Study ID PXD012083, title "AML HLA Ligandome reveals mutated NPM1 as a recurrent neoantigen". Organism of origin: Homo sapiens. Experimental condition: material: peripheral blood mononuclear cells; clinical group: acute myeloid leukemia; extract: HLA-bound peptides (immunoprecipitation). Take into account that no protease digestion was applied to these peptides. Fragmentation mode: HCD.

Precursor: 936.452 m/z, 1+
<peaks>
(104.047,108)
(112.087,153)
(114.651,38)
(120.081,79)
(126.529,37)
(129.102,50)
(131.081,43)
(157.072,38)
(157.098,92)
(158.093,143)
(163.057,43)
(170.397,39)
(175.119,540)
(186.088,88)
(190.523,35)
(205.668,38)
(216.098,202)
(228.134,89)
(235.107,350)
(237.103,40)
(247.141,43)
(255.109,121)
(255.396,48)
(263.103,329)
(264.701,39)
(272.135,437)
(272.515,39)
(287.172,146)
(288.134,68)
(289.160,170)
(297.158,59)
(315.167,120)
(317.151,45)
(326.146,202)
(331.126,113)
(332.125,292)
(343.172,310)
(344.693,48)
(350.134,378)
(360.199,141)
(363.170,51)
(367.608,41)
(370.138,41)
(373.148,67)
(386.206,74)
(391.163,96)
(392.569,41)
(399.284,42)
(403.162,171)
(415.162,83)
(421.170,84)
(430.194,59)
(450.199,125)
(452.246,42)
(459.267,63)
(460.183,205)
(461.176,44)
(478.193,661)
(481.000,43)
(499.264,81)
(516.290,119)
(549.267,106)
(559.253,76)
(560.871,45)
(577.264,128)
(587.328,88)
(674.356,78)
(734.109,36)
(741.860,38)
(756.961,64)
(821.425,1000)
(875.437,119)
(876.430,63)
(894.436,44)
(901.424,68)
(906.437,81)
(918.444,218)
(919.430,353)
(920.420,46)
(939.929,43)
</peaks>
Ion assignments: 112.087 = immonium R-NH3, 120.081 = immonium F, 129.102 = internal-GV-CO, 157.098 = internal-GV, 158.093 = internal-AN-CO, 175.119 = y(1), 186.088 = internal-AN, 216.098 = internal-SAG, 228.134 = internal-AGV, 235.107 = a(2), 263.103 = b(2), 289.160 = y(2), 315.167 = internal-SAGV, 350.134 = b(3), 360.199 = y(3), 403.162 = b(4)-H2O, 421.170 = b(4), 450.199 = a(5), 459.267 = y(4), 460.183 = b(5)-H2O, 478.193 = b(5), 499.264 = y(5)-NH3, 516.290 = y(5), 549.267 = a(6), 559.253 = b(6)-H2O, 577.264 = b(6), 587.328 = y(6), 674.356 = y(7), 821.425 = y(8), 918.444 = precursor-H2O, 919.430 = precursor-NH3
Putative peptide: DFSAGVANR
Certainty: 0.99
Modified residues: none; Molecular formula: C39H61N13O14; Theoretical neutral mass: 935.4461 Da; Bond coverage: 8 of 8; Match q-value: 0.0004; Protein match: Glutamine synthetase (GLUL, P15104); Organism: Homo sapiens; Observed mass: 935.445 Da; Residues the ladder does not order: none